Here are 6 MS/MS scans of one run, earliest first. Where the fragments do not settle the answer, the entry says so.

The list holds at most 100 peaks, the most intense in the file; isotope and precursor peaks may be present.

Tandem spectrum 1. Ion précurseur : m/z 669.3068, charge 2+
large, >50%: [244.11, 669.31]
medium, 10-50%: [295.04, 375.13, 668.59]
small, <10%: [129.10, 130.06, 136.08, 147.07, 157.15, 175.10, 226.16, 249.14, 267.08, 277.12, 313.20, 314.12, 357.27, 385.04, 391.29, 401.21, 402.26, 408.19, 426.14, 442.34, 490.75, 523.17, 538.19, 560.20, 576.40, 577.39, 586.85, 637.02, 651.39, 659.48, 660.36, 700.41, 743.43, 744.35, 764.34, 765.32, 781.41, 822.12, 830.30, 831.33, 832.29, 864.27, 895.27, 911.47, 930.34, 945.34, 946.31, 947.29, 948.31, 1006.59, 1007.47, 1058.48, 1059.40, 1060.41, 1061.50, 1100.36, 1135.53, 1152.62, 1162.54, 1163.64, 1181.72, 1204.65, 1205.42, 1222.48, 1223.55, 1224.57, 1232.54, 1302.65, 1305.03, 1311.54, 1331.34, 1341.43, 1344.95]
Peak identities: nothing assigned
Likeliest peptide: not identified
Neutral mass: 1336.599 Da

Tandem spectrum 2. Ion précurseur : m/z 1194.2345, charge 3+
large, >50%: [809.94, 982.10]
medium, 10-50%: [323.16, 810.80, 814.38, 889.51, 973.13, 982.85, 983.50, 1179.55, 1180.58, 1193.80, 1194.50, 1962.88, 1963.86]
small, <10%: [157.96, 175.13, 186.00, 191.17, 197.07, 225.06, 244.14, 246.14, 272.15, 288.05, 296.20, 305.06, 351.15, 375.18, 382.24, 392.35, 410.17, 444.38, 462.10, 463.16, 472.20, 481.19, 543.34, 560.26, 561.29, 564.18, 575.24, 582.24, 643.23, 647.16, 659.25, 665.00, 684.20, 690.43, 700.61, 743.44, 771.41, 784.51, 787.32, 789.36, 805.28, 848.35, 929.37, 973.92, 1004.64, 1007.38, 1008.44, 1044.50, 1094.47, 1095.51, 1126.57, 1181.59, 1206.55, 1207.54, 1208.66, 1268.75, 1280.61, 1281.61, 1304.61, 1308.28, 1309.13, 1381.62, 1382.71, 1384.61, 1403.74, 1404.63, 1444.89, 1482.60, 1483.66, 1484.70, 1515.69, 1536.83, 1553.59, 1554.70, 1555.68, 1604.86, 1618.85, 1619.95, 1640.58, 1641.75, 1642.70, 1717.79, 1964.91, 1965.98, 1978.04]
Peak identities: nothing assigned
Likeliest peptide: no reliable match
Neutral mass: 3579.682 Da

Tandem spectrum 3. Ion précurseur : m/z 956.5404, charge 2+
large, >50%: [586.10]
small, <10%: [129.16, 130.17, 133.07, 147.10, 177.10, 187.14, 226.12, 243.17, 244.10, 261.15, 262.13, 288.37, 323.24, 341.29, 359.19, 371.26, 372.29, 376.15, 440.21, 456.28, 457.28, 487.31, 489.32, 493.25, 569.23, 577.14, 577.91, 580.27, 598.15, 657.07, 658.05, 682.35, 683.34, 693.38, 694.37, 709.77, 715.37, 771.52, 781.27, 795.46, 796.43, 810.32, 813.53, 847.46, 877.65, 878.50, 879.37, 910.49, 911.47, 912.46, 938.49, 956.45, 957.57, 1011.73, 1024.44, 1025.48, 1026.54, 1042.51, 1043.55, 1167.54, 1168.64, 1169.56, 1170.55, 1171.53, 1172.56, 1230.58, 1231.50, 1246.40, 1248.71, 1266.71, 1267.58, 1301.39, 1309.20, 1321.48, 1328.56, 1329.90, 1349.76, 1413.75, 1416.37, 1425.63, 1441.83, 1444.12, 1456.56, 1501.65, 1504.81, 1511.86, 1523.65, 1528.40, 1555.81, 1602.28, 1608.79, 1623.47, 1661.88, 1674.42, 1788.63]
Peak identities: nothing assigned
Likeliest peptide: no peptide assigned
Neutral mass: 1911.066 Da

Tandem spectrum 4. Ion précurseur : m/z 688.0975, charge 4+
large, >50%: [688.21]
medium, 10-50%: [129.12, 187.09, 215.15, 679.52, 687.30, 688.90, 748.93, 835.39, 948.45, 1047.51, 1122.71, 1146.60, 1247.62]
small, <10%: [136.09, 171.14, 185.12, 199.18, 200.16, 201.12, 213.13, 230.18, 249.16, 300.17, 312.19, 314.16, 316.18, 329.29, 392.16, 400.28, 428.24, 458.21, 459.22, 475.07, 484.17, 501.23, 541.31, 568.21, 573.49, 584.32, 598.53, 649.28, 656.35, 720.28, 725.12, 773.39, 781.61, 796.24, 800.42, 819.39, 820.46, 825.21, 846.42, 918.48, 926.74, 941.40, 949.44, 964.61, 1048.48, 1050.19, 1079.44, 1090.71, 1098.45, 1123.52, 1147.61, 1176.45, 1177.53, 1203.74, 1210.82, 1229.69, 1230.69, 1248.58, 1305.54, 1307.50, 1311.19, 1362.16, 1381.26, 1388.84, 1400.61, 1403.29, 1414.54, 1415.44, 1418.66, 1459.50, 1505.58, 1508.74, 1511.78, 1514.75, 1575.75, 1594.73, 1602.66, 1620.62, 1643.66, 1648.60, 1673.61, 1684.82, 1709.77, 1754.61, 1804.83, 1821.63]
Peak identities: nothing assigned
Likeliest peptide: no peptide assigned
Neutral mass: 2748.361 Da

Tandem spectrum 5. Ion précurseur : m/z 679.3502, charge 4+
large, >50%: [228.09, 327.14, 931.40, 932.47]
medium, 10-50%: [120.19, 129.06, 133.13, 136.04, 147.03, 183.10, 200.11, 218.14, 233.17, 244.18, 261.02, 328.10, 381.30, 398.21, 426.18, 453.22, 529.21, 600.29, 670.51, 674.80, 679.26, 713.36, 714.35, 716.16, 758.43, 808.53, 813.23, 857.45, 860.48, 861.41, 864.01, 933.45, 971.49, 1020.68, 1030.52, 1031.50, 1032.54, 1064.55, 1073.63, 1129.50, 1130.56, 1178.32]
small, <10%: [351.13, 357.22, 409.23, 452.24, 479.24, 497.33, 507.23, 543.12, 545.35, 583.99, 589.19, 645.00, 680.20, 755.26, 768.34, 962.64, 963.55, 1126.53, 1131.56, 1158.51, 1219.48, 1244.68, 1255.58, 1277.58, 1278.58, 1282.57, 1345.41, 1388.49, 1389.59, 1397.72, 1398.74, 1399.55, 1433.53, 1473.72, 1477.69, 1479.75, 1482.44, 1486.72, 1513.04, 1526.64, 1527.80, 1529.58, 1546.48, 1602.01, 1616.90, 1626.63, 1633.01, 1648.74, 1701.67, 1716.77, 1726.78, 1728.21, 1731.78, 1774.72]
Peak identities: 147.03 is y1, 351.13 is y3, 479.24 is y4, 755.26 is y6, 1282.57 is y10, 1526.64 is y12, 1726.78 is y14, 864.01 is y14^2+, 1064.55 is y18^2+, 1178.32 is y21^2+, 261.02 is b2, 545.35 is b11^2+, 129.06 is y1-H2O, 962.64 is y16-H2O^2+, 233.17 is a2, 674.80 is precursor-H2O^4+, 120.19 is immonium F, 136.04 is immonium Y, 1527.80 is y12 iso1
Likeliest peptide: IFVGGLSVNTTVEDVKHYFEQFGK
Conf.: 99%
Modified residues: none
Formula: C126H188N30O37
Backbone bonds with an ion: 11 of 23
Neutral mass: 2713.372 Da
Order taken from the database: I1-F2, G4-L6, S7-T10, E13-D14, V15-Y18, F19-E20, F22-G23

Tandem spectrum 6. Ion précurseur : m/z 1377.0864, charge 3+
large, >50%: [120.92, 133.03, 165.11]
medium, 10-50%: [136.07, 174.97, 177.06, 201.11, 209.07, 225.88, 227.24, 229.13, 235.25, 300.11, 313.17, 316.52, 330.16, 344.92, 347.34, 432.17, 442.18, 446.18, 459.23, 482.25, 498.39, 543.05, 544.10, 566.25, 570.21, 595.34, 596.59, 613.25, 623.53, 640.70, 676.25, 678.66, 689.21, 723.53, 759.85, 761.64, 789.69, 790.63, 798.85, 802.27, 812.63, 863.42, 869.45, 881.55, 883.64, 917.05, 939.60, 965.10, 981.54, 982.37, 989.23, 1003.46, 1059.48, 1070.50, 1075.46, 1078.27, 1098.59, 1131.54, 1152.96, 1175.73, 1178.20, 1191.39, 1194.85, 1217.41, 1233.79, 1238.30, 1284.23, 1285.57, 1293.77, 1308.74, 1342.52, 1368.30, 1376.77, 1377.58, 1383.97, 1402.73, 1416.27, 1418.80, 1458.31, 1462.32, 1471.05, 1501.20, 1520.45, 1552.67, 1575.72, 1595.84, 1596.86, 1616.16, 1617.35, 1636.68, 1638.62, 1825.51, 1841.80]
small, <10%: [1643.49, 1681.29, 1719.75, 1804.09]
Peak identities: nothing assigned
Likeliest peptide: not identified
Neutral mass: 4128.237 Da

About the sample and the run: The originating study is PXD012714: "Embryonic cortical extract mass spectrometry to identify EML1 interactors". Taxonomy: Mus musculus. Conditions of this sample: strain: Swiss; material: embryonic cerebral cortex lysate; time: embryonic day 13.5; extract: Strep-Tactin pull-down, on-bead tryptic digest. The digesting enzyme was trypsin. Acquisition: HCD on Orbitrap Fusion. Low-resolution MS/MS; allow 0.5 m/z on fragment masses.